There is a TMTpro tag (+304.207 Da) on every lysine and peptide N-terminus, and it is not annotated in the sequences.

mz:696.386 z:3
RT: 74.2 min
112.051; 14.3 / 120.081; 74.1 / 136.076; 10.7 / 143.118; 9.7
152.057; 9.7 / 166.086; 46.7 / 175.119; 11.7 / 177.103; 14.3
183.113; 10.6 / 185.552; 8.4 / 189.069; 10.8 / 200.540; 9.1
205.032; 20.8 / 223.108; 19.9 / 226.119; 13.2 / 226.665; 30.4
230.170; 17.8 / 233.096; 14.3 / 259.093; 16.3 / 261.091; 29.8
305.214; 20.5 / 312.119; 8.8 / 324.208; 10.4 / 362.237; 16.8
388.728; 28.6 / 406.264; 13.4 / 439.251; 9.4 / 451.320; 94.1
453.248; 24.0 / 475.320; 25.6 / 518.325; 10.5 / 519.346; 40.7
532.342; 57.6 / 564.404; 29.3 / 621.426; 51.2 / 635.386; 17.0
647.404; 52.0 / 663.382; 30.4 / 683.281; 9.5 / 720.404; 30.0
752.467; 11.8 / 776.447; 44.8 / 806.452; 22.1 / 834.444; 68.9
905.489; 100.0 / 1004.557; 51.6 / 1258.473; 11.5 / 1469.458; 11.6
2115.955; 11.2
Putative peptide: TLQEEVMEAMGIK 99%
Mods: only the fixed ones
Molecular formula: C78[13C]14H157N17[15N]4O28S2
Monoisotopic mass: 2086.1299 Da
Precursor neutral mass: 2086.136 Da
Stretches of unproven order: M7-A9
What each peak is:
y1	451.32
y2	564.40
y3	621.43
y4	752.47
b1	406.26
b2	519.35
b3	647.40
b4	776.45
b5	905.49
b6	1004.56
whole tag	305.21

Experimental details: The material is from Homo sapiens. Sample conditions: strain: LNCaP; material: nuclear lysate. The protease used was trypsin. Tandem mass spectra were obtained on Orbitrap Exploris 480 by means of HCD fragmentation.